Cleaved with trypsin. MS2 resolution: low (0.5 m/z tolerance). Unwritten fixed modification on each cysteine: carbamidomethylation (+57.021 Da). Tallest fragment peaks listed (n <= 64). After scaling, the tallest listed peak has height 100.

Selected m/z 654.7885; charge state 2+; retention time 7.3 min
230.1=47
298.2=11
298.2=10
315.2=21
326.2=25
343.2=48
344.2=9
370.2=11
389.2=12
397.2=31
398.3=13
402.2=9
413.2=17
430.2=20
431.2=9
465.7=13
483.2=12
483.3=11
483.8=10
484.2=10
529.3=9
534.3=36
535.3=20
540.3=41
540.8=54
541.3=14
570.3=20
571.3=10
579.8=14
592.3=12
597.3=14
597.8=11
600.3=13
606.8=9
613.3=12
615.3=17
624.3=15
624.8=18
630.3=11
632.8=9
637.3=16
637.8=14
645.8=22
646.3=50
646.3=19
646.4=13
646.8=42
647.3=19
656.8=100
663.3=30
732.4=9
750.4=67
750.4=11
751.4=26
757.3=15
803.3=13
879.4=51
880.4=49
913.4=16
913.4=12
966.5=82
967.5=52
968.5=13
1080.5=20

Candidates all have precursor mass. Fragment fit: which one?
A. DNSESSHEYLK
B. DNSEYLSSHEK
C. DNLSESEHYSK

C
The b and y ions that match come to 4 for A, 4 for B and 13 for C.

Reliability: 99%
Peak identities: 397.2: y3, 534.3: y4, 663.3: y5, 750.4: y6, 879.4: y7, 966.5: y8, 483.8: y8^2, 540.3: y9^2, 597.3: y10^2, 230.1: b2, 343.2: b3, 430.2: b4, 732.4: y6-H2O, 326.2: b3-NH3, 413.2: b4-NH3, 757.3: b7-H2O, 315.2: a3, 402.2: a4, 645.8: precursor-H2O^2, 967.5: y8 M+1